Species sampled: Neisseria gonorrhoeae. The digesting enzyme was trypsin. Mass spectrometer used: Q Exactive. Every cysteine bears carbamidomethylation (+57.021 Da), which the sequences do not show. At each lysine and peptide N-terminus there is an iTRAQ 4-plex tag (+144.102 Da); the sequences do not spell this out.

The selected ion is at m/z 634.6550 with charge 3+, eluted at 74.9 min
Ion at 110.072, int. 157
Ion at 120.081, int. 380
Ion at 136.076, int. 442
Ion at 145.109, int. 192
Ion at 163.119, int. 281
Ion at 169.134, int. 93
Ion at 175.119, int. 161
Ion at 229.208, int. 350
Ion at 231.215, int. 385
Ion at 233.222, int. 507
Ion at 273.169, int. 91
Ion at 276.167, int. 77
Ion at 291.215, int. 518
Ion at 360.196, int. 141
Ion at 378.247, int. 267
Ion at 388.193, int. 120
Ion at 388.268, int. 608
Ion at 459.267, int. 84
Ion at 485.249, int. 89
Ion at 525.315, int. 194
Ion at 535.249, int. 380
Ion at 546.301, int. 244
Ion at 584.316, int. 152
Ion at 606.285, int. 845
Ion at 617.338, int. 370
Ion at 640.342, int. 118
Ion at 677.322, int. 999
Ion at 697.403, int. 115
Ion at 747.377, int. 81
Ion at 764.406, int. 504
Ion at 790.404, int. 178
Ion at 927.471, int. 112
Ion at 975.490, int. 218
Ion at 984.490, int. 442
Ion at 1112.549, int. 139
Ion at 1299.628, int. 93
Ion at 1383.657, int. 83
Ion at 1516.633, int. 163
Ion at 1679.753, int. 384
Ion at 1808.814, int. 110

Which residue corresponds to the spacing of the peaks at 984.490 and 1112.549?
The peaks are 128.059 apart, matching glutamine (Q) with residue mass 128.059.

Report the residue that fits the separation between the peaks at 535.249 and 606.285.
For a gap of 71.036, the match is alanine (A), with residue mass 71.037.

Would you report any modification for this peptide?
None to report.

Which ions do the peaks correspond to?
y1 +R = 175.119, y3 +AN = 360.196, y4 +V = 459.267, y5 +S = 546.301, y6 +A = 617.338, y7 +F = 764.406, y8 +Y = 927.471, y9 +G = 984.490, y10 +Q = 1112.549, b4 = 535.249, b5 +A = 606.285, b6 +A = 677.322, b7 +L = 790.404, b9 +QG = 975.490, y7-NH3 = 747.377, b3-H2O = 388.193, imm F = 120.081, imm Y = 136.076, tag ion = 145.109

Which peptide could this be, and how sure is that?
SSSEAALQGYFASVANR
Reliability: 99%
Alternative assignments: -

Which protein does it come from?
Outer membrane efflux protein (mtrE, A0AB74EBB6), residues 142 to 158; it is shared, with other genes numbering 1.

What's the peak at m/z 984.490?
The peak at m/z 984.490 belongs to y9, i.e. the last 9 residues (GYFASVANR), charge 1+.

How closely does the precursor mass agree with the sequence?
The theoretical value, m/z 634.6540, yields a relative error of +1.6 ppm.